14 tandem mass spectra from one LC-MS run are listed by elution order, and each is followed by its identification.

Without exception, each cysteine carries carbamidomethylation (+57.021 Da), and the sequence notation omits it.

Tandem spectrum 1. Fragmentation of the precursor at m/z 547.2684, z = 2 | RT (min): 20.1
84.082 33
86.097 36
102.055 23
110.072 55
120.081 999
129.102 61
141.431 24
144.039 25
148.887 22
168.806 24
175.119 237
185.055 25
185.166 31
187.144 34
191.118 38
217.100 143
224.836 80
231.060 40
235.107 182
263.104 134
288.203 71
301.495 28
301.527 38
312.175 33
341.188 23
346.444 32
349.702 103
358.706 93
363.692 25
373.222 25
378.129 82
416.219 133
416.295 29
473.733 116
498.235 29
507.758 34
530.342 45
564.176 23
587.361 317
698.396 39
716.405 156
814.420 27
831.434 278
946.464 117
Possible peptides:
1. FDDEGNKIR (99%)
Peak identities:
- imm(K-NH3), 84.082
- imm(L/I), 86.097
- imm(E), 102.055
- imm(F), 120.081
- y1, 175.119
- int DD, 231.060
- a2, 235.107
- b2, 263.104
- y2, 288.203
- y6-H2O 2+, 349.702
- y6 2+, 358.706
- b3, 378.129
- y7 2+, 416.219
- y3, 416.295
- y8 2+, 473.733
- y4, 530.342
- y5, 587.361
- y6-H2O, 698.396
- y6, 716.405
- y7, 831.434
- y8, 946.464

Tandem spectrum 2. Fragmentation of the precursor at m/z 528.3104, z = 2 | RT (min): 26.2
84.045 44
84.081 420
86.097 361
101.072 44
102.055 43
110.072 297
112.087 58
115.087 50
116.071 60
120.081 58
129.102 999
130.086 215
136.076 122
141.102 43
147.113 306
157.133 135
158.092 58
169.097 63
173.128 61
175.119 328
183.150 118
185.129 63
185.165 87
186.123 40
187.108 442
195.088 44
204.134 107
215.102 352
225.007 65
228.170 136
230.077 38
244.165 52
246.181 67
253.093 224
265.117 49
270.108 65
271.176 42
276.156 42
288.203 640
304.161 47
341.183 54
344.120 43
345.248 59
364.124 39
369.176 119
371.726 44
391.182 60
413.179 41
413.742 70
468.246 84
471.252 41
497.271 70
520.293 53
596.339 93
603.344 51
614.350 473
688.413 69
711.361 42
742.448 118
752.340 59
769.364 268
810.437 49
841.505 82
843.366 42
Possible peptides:
1. DVVKPGDVVK (99%)
Peak identities:
- imm(K-NH3), 84.081
- y1-H2O, 129.102
- y1-NH3, 130.086
- y1, 147.113
- a2, 187.108
- b2, 215.102
- y2-H2O, 228.170
- y2, 246.181
- int PGD, 270.108
- y3, 345.248
- int PGDV, 369.176
- y7 2+, 371.726
- int PGDVV, 468.246
- b6, 596.339
- y6, 614.350
- b7, 711.361
- y7, 742.448
- b8, 810.437

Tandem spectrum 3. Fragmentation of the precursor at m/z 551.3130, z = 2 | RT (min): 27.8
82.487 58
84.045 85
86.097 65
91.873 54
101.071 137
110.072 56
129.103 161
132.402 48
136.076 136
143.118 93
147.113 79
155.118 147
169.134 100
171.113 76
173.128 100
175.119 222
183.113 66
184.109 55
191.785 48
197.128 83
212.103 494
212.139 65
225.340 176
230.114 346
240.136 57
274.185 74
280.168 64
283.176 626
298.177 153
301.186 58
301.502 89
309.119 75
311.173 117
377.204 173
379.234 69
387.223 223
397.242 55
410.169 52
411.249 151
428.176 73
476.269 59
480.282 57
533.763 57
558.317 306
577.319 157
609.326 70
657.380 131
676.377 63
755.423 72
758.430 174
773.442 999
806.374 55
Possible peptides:
1. AGTVPVTVTEK (99%)
Peak identities:
- imm(E-H2O), 84.045
- a2, 101.071
- y1-H2O, 129.103
- y1, 147.113
- int VP-CO, 169.134
- int VP, 197.128
- b3-H2O, 212.103
- b3, 230.114
- int TVP-H2O, 280.168
- int TVP, 298.177
- b4-H2O, 311.173
- y3, 377.204
- y7 2+, 387.223
- int TVPV, 397.242
- y4, 476.269
- y5, 577.319
- y7-H2O, 755.423
- y7, 773.442
Probable co-eluting peptide: ESQTVFHVR [z=2] - y1 175.119, y2 274.185, y3 411.249, y4 558.317, y5 657.380, y6 758.430

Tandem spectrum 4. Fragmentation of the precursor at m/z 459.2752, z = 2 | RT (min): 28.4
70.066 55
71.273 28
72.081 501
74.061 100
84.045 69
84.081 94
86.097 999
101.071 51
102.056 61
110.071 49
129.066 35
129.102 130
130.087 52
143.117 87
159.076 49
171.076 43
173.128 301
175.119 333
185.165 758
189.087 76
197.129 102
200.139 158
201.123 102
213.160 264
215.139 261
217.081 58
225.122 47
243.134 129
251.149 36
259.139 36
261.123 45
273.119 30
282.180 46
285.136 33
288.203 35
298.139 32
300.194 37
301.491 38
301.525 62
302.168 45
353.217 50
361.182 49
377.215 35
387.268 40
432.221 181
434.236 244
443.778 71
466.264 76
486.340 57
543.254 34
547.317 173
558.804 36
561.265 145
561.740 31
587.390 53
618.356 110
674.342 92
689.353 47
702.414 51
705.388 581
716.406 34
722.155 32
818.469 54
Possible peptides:
1. VLSAIGTTR (99%)
Peak identities:
- imm(V), 72.081
- imm(T), 74.061
- imm(L/I), 86.097
- int SA, 159.076
- int LS-CO, 173.128
- y1, 175.119
- a2, 185.165
- int LS, 201.123
- b2, 213.160
- y2-NH3, 259.139
- b3-H2O, 282.180
- b3, 300.194
- b4-H2O, 353.217
- y3, 377.215
- y4, 434.236
- y5, 547.317
- y6, 618.356
- y7, 705.388
- y8, 818.469

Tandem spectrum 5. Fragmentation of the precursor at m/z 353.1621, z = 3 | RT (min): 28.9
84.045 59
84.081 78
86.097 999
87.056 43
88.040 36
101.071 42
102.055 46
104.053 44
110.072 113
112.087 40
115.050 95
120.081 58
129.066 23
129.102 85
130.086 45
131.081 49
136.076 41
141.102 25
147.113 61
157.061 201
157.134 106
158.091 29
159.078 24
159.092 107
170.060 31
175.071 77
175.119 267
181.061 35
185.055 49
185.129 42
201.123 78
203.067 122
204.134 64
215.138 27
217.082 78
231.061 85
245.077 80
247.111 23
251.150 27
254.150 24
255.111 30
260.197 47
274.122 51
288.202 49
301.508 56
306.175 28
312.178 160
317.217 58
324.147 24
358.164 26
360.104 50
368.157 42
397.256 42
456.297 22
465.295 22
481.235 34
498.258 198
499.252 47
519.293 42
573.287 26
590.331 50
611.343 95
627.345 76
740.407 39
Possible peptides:
1. SDDELWHR (99%)
Peak identities:
- imm(E-H2O), 84.045
- imm(L/I), 86.097
- imm(D), 88.040
- imm(E), 102.055
- imm(H), 110.072
- imm(R-NH3), 112.087
- y1-NH3, 158.091
- imm(W), 159.092
- a2, 175.071
- y1, 175.119
- b2-H2O, 185.055
- b2, 203.067
- int DE-CO, 217.082
- int DD, 231.061
- int DE, 245.077
- y4 2+, 306.175
- y2, 312.178
- int WH, 324.147
- int DEL, 358.164
- int DDE, 360.104
- y3-NH3, 481.235
- y3, 498.258
- y4, 611.343

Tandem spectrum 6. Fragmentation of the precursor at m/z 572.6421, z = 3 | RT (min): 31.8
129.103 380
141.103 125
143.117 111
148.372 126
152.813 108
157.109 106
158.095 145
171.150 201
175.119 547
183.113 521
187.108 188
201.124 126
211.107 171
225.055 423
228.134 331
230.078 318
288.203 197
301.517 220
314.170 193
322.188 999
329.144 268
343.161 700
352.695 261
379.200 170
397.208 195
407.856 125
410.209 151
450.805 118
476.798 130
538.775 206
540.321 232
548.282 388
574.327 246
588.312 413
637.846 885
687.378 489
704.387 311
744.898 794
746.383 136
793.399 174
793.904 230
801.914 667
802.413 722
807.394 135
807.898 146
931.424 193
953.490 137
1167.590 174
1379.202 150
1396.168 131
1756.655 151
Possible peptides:
1. LNDVVVKEDRPEFR (99%)
Peak identities:
- y1-H2O, 157.109
- y1-NH3, 158.095
- y1, 175.119
- b2-NH3, 211.107
- b2, 228.134
- int ND, 230.078
- int DVV, 314.170
- y2, 322.188
- int NDV, 329.144
- b3, 343.161
- y5 2+, 352.695
- y6 2+, 410.209
- y8 2+, 538.775
- y4, 548.282
- y9 2+, 588.312
- y10 2+, 637.846
- y11 2+, 687.378
- y5, 704.387
- y12 2+, 744.898
- y13-NH3 2+, 793.399
- y13-NH3 2+ isotope, 793.904
- y13 2+, 801.914
- y13 2+ isotope, 802.413
- y7-NH3, 931.424

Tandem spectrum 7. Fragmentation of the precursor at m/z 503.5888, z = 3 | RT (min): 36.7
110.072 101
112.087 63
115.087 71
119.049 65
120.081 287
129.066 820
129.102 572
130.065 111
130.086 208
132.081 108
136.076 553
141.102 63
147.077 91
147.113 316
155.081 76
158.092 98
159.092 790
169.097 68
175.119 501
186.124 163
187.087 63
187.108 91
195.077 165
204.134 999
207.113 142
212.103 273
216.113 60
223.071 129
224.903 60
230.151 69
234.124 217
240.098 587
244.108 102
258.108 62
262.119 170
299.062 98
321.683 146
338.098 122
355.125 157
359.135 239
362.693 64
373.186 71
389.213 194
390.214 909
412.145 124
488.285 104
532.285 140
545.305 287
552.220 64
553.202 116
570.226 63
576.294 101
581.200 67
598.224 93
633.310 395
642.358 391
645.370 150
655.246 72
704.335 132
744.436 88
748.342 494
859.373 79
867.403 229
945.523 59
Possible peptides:
1. YADRFVDPGVVDR (90%)
Peak identities:
- imm(R-NH3), 112.087
- imm(F), 120.081
- imm(Y), 136.076
- y1-NH3, 158.092
- y1, 175.119
- a2, 207.113
- y6 2+, 321.683
- y3, 389.213
- y4, 488.285
- y5, 545.305
- y6, 642.358
- b7, 867.403

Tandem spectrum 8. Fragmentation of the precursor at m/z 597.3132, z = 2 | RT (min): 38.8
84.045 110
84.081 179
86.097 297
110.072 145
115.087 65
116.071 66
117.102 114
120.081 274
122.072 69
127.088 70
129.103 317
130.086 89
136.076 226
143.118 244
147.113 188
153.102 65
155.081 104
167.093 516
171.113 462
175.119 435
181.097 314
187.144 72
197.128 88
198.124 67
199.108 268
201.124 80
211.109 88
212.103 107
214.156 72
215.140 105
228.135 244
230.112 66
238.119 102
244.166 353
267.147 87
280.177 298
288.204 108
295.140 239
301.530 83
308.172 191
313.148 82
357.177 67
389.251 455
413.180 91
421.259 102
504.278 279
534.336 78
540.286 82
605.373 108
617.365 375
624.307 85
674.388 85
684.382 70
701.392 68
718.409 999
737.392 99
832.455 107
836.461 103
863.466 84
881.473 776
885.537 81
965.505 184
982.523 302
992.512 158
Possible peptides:
1. GGPTYTIDTLR (99%)
Peak identities:
- imm(L/I), 86.097
- int GP-CO, 127.088
- imm(Y), 136.076
- int GP, 155.081
- int PT-CO, 171.113
- y1, 175.119
- int PT-H2O, 181.097
- int TI-CO, 187.144
- int TI-H2O, 197.128
- int PT, 199.108
- b3, 212.103
- int TI, 215.140
- y2, 288.204
- b4-H2O, 295.140
- b4, 313.148
- y3, 389.251
- y4, 504.278
- y9 2+, 540.286
- y5, 617.365
- y6, 718.409
- y7-H2O, 863.466
- y7, 881.473
- y8-NH3, 965.505
- y8, 982.523

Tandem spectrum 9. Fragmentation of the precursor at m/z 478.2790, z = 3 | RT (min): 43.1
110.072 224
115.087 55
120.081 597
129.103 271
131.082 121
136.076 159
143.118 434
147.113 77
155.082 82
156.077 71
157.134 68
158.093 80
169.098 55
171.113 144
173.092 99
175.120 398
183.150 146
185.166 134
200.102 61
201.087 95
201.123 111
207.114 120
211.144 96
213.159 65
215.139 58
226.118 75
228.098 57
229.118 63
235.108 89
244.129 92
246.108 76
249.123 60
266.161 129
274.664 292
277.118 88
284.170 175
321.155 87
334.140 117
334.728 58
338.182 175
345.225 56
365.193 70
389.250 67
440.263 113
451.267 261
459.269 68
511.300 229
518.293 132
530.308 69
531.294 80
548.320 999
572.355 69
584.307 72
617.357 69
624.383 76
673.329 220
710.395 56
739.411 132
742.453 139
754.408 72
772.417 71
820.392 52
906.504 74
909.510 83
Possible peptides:
1. AVDKITGSLPLYR (99%)
Peak identities:
- imm(Y), 136.076
- a2, 143.118
- y1-NH3, 158.093
- b2, 171.113
- y1, 175.120
- int TGS-H2O, 228.098
- int TGS, 246.108
- y4 2+, 274.664
- y2-NH3, 321.155
- y2, 338.182
- y3, 451.267
- y4-H2O, 530.308
- y4-NH3, 531.294
- y4, 548.320
- b8-H2O, 754.408
- b8, 772.417
- y8, 906.504

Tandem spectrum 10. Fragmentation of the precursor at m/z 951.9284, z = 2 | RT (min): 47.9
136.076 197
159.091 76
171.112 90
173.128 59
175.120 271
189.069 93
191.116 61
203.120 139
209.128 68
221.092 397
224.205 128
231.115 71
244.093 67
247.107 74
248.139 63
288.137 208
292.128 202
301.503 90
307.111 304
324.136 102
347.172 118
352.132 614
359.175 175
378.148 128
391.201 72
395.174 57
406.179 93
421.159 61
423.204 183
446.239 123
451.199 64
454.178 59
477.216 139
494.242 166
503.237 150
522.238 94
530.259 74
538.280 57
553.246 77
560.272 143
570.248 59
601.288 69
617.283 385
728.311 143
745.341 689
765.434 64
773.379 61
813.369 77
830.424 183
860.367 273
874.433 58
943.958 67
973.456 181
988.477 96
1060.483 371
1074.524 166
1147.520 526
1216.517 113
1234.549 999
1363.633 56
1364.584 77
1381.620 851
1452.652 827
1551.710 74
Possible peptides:
1. YGMVAFSSSLDQGGPCAR (99%)
Peak identities:
- imm(Y), 136.076
- int VA, 171.112
- y1, 175.120
- int GM, 189.069
- int MV-CO, 203.120
- b2, 221.092
- int MV, 231.115
- int DQ, 244.093
- int GMV, 288.137
- a3, 324.136
- b3, 352.132
- int GMVA, 359.175
- a4, 423.204
- b4, 451.199
- a5, 494.242
- y4, 503.237
- b5, 522.238
- y6, 617.283
- y7-NH3, 728.311
- y7, 745.341
- y8, 860.367
- y9, 973.456
- y10, 1060.483
- y11, 1147.520
- y12, 1234.549
- y13-NH3, 1364.584
- y13, 1381.620
- y14, 1452.652
- y15, 1551.710

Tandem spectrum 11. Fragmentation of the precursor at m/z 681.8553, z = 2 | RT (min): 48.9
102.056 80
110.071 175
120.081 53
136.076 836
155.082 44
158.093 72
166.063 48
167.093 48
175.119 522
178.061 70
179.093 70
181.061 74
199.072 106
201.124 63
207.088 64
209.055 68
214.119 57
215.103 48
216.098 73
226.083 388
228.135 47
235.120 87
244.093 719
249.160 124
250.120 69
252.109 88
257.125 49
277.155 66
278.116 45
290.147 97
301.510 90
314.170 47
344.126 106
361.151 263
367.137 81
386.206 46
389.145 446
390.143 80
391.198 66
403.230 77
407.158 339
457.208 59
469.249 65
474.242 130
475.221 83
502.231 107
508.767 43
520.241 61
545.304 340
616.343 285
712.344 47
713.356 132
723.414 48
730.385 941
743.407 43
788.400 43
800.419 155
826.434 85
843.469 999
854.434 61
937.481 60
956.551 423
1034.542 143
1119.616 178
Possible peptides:
1. ENYLLNAAALDR (99%)
Peak identities:
- a1, 102.056
- imm(Y), 136.076
- y1-NH3, 158.093
- y1, 175.119
- int AAA, 214.119
- a2, 216.098
- b2-H2O, 226.083
- int LN, 228.135
- b2, 244.093
- int YL-CO, 249.160
- int NY-CO, 250.120
- int NAA, 257.125
- int YL, 277.155
- int NY, 278.116
- y2, 290.147
- y3-NH3, 386.206
- b3-H2O, 389.145
- int NYL, 391.198
- y3, 403.230
- b3, 407.158
- b4-H2O, 502.231
- b4, 520.241
- y5, 545.304
- y6, 616.343
- y7-NH3, 713.356
- y7, 730.385
- y8, 843.469
- y9, 956.551
- y10, 1119.616

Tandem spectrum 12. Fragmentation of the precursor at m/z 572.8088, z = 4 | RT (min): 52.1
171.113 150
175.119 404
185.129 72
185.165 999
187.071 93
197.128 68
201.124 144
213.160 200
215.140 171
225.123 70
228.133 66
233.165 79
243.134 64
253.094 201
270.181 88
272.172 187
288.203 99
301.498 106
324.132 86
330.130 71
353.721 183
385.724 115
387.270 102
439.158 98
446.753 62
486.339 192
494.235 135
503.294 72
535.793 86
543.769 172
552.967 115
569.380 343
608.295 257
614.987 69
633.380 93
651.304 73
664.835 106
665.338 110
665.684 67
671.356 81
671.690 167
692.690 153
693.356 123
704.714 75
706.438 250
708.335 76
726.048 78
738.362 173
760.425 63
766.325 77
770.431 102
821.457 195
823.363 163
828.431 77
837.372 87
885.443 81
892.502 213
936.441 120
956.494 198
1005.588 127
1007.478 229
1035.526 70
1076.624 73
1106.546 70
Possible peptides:
1. IVGIGEHDVDLALADHM[Oxidation]VVLR (99%)
Peak identities:
- y1, 175.119
- a2, 185.165
- b2, 213.160
- int GIG, 228.133
- b3, 270.181
- y2, 288.203
- int GEH, 324.132
- int DVD, 330.130
- y6-CH4SO 2+, 353.721
- y6 2+, 385.724
- y3, 387.270
- int GEHD, 439.158
- y4, 486.339
- y5-CH4SO, 569.380
- y5, 633.380
- y19 3+, 692.690
- y6-CH4SO, 706.438
- y6, 770.431
- y7-CH4SO, 821.457
- b16 2+, 828.431
- y8-CH4SO, 892.502
- y8, 956.494
- y9-CH4SO, 1005.588
- b10, 1035.526
- y10-CH4SO, 1076.624

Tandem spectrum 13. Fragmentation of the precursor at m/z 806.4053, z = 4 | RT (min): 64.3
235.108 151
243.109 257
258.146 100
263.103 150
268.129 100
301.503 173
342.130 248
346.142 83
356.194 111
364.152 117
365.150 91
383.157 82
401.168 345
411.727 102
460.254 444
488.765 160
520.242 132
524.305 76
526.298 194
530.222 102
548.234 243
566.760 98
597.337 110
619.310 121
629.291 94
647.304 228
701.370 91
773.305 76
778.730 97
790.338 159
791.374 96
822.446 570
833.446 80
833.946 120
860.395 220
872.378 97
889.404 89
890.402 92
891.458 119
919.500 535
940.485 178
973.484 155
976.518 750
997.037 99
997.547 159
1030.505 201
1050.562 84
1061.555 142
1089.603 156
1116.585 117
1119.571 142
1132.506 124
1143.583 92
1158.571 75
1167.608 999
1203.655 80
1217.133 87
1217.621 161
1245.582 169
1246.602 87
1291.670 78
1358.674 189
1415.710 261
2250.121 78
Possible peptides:
1. AGNPSTDFVPDEIVDRFCLLGPPQAHIEK (90%)
Peak identities:
- int DF-CO, 235.108
- b3, 243.109
- y2-H2O, 258.146
- int DF, 263.103
- int PDE, 342.130
- int TDF-H2O, 346.142
- int TDF, 364.152
- int PSTD, 401.168
- y7 2+, 411.727
- y8 2+, 460.254
- y9 2+, 488.765
- y4, 526.298
- int PSTDF, 548.234
- y5, 597.337
- int PSTDFV, 647.304
- b8-NH3, 773.305
- y20 3+, 778.730
- b8, 790.338
- y7, 822.446
- y14 2+, 833.446
- y14 2+ isotope, 833.946
- b9-NH3, 872.378
- b9, 889.404
- b9 isotope, 890.402
- y8, 919.500
- y16 2+, 940.485
- y9, 976.518
- y17 2+, 997.037
- y18 2+, 1061.555
- y10, 1089.603
- y20 2+, 1167.608
- y21 2+, 1217.133

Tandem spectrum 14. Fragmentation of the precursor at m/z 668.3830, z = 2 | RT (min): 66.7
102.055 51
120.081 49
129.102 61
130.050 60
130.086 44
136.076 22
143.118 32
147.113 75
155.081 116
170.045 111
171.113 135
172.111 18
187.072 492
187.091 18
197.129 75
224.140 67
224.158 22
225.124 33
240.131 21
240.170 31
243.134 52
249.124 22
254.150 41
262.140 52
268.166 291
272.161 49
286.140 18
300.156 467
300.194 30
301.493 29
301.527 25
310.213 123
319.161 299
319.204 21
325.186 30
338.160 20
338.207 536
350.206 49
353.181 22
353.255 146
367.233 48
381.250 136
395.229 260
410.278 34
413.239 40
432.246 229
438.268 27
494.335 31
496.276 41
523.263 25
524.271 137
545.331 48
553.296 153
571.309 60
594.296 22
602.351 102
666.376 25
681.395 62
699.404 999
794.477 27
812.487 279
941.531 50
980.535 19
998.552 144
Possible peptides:
1. [Gln->pyro-Glu]-QLLGELPGLIGDK (99%)
Peak identities:
- imm(E), 102.055
- y1-H2O, 129.102
- y1-NH3, 130.086
- int LG-CO, 143.118
- y1, 147.113
- int PG, 155.081
- int LG, 171.113
- int GE, 187.072
- a2, 197.129
- b2, 225.124
- int EL, 243.134
- y2, 262.140
- int LPG, 268.166
- int IGD, 286.140
- int LGE, 300.156
- a3, 310.213
- y3, 319.161
- b3, 338.207
- y7 2+, 350.206
- a4, 367.233
- int LPGL, 381.250
- b4, 395.229
- int LLGE, 413.239
- y4, 432.246
- a5, 496.276
- b5, 524.271
- y5, 545.331
- int PGLIGD, 553.296
- y6, 602.351
- y7-H2O, 681.395
- y7, 699.404
- y8-H2O, 794.477
- y8, 812.487
- y9, 941.531
- y10-H2O, 980.535
- y10, 998.552

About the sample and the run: Taxon: Streptomyces peucetius subsp. caesius. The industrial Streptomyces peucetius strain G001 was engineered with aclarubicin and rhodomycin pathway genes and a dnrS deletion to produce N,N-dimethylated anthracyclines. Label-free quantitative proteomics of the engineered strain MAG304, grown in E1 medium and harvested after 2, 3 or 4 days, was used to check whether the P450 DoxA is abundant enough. Proteolytic enzyme: trypsin. Note that the data were acquired on Q Exactive HF with HCD fragmentation.